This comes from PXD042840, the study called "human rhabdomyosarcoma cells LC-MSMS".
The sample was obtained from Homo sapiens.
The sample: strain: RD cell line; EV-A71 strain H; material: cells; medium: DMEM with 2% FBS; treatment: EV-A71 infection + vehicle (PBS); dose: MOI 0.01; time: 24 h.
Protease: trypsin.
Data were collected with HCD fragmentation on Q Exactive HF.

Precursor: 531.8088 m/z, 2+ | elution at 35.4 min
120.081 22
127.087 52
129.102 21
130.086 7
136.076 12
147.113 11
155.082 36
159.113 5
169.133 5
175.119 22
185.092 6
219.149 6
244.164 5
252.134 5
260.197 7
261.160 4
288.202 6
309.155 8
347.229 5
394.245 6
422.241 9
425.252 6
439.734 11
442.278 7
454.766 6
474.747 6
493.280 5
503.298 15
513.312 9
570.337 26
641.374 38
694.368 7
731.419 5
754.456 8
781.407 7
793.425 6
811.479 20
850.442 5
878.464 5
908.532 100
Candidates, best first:
- GPPGLAGAPGLR	0.99
Modifications: none | Calculated mass: 1061.5982 Da | Bond coverage: 10 of 11 | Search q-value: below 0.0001 | Protein match: Collagen alpha-1(III) chain (COL3A1, P02461) | Position in protein: 684-695
Peak annotations: a2+ 127.087; b2+ 155.082; y1+ 175.119; b3+ 252.134; y2+ 288.202; b4+ 309.155; a5+ 394.245; b5+ 422.241; y4-NH3+ 425.252; y4+ 442.278; y10++ 454.766; b6+ 493.280; y11++ 503.298; y5+ 513.312; y6+ 570.337; y7+ 641.374; y8+ 754.456; y9+ 811.479; y10+ 908.532